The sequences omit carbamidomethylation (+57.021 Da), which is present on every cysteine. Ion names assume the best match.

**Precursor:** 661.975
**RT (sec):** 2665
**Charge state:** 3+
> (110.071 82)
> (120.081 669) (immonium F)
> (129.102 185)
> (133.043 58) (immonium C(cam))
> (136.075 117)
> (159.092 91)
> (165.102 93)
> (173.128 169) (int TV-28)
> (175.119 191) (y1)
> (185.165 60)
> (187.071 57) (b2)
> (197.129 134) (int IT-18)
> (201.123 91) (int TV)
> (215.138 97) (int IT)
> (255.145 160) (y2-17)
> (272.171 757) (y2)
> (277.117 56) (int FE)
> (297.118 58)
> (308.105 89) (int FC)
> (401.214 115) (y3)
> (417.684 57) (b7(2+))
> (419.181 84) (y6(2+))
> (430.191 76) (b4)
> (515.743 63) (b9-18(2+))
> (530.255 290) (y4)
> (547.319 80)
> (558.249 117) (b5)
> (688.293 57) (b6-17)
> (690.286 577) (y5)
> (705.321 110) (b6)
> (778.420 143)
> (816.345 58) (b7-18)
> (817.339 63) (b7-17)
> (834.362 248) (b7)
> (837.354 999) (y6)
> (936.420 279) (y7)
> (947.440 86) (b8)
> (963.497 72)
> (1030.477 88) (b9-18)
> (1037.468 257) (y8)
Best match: ADKDQFEITVFCEEPR
Reliability: very strong, 99%
Other possibilities: -
Modified residues: only the fixed ones
Calculated mass: 1982.9044 Da
Share of listed intensity explained: 86%
Bonds covered: 13 of 15
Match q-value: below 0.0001

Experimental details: Digestion enzyme: trypsin. Acquisition: HCD on Q Exactive.